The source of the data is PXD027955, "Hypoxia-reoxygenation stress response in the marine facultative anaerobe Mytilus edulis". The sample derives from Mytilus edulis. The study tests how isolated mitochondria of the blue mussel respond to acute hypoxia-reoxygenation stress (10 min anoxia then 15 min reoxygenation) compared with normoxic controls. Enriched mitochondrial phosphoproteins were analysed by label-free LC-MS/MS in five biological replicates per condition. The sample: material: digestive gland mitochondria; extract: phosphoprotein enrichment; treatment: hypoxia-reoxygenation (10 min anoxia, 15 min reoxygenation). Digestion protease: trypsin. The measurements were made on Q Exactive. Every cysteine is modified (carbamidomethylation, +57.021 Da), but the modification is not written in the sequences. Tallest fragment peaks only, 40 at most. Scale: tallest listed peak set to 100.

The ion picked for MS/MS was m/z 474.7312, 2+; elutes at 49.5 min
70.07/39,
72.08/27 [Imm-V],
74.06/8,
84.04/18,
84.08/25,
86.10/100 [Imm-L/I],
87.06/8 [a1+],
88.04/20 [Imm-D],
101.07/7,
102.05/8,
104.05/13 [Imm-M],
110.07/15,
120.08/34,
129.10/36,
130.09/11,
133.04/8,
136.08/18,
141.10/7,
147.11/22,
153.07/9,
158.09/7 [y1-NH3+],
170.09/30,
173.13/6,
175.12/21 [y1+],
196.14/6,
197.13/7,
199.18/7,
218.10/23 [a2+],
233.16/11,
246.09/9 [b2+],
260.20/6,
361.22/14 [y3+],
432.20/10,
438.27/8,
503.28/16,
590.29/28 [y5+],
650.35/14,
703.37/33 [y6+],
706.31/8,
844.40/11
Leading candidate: NMLNDVSR
Estimated probability: 0.95
Other candidates: none
PTMs: none
Monoisotopic mass: 947.4495 Da
Mass error: -1.7 ppm
Bond coverage: 4 of 7
Organism: Mytilus edulis
Precursor neutral mass: 947.448 Da